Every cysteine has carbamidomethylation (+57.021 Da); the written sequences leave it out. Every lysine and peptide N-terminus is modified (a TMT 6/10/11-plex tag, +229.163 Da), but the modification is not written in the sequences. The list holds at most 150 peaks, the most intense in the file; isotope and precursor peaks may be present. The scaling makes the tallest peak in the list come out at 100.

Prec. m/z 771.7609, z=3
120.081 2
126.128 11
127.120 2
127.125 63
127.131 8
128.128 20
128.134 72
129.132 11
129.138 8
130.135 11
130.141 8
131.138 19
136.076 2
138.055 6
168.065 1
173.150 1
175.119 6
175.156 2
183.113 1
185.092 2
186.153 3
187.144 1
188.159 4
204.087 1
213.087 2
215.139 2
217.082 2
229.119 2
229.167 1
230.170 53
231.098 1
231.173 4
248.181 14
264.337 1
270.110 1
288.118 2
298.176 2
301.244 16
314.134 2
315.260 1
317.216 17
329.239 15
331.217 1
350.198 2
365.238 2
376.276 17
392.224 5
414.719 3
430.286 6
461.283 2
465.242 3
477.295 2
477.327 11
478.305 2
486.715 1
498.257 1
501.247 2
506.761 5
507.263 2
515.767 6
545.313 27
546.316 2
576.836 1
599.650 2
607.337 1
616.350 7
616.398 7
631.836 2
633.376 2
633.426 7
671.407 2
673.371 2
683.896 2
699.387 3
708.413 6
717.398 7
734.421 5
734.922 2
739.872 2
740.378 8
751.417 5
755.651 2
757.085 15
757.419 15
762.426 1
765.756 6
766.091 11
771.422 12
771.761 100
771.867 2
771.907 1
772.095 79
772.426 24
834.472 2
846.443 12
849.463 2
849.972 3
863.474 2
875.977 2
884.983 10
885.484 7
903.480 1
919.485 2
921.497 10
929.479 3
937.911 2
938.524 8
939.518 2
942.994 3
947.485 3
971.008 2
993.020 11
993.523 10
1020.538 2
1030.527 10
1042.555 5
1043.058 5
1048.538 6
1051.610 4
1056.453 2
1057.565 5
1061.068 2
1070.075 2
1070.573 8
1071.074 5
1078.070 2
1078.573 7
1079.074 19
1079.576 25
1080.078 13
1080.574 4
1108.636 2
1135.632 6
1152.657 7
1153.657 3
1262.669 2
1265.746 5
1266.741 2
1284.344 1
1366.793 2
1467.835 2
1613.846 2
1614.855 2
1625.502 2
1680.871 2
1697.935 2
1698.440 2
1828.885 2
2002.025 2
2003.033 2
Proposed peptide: VTDATETTITISW[+31.9898]RTK
Probability correct: 0.90
Mods: dioxidation on W13
Elemental formula: C95[13C]8H171N23[15N]2O34
Calculated monoisotopic mass: 2312.2629 Da
Explained intensity: 73%
Backbone bonds with an ion: 14 of 15
Assignments: y_1 at 376.276 | y_2 at 477.327 | y_3 at 633.426 | y_3^2+ at 317.216 | y_5 at 938.524 | y_6 at 1051.610 | y_7 at 1152.657 | y_7^2+ at 576.836 | y_8 at 1265.746 | y_8^2+ at 633.376 | y_9 at 1366.793 | y_9^2+ at 683.896 | y_10 at 1467.835 | y_10^2+ at 734.421 | y_12 at 1697.935 | y_12^2+ at 849.463 | y_13^2+ at 884.983 | y_15^2+ at 993.020 | b_1 at 329.239 | b_2 at 430.286 | b_3 at 545.313 | b_4 at 616.350 | b_5 at 717.398 | b_6 at 846.443 | b_7 at 947.485 | b_8 at 1048.538 | b_10 at 1262.669 | b_13 at 1680.871 | y_3-17 at 616.398 | y_4-17 at 834.472 | y_5-17 at 921.497 | y_7-17 at 1135.632 | y_13-18^2+ at 875.977 | b_5-18 at 699.387 | b_7-18 at 929.479 | b_8-18 at 1030.527 | a_1 at 301.244 | a_8 at 1020.538 | prec-18^3+ at 765.756 | prec-17^3+ at 766.091 | prec^3+ at 771.761 | internal-TI-28 at 187.144 | internal-TE-18 at 213.087 | internal-TI at 215.139 | internal-TD at 217.082 | internal-TE at 231.098 | internal-TDA-18 at 270.110 | internal-TDA at 288.118 | cleaved tag at 230.170 | tag reporter at 126.128 | tag reporter at 127.120 | tag reporter at 127.125 | tag reporter at 127.131 | tag reporter at 128.128 | tag reporter at 128.134 | tag reporter at 129.132 | tag reporter at 129.138 | tag reporter at 130.135 | tag reporter at 130.141 | tag reporter at 131.138 | cleaved tag iso1 at 231.173 | b_3 iso1 at 546.316 | y_10^2+ iso1 at 734.922 | prec^3+ iso1 at 772.095 | prec^3+ iso2 at 772.426 | y_12^2+ iso1 at 849.972 | y_13^2+ iso1 at 885.484 | y_15^2+ iso1 at 993.523 | y_7 iso1 at 1153.657 | y_8 iso1 at 1266.741

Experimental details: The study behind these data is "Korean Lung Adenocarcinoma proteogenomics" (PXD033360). The sample analysed here came from Homo sapiens. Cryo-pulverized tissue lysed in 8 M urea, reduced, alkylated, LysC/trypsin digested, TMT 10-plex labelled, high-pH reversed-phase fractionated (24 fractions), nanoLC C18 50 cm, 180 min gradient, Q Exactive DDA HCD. Proteins were subjected to digestion with trypsin. Note that the data were acquired on Q Exactive with HCD fragmentation.